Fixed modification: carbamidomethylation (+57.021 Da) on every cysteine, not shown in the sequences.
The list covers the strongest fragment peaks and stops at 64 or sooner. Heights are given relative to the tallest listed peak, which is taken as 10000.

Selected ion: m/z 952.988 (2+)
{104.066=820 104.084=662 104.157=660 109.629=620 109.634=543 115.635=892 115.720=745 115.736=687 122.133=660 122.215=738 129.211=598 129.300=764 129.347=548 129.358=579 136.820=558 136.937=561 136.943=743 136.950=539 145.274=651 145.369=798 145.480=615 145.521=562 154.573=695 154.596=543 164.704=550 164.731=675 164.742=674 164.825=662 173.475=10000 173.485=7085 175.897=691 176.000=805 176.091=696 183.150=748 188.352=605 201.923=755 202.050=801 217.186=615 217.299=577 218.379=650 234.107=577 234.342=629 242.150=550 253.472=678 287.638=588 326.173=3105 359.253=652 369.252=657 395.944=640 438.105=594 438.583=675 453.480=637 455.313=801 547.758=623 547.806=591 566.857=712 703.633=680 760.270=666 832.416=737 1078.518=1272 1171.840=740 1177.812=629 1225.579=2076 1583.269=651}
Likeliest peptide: GALPLDLFSDAVDMALEK, low, 60%
Marked peaks:
1078.52,y10
1225.58,y11
832.42,y15²⁺
242.15,b3

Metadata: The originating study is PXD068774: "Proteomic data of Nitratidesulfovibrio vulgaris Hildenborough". The biological source of the sample is Nitratidesulfovibrio vulgaris str. Hildenborough. Experimental condition: strain: Hildenborough DSM 644; material: whole cell pellet; treatment: no sulfamethoxazole; dose: 0 µM; medium: hydrogen, acetate, sulfate; time: day 31, late stationary phase; extract: tryptic digest of crude extract. Cleaved with trypsin. Mass spectrometer: Orbitrap Fusion. Fragmentation method: HCD.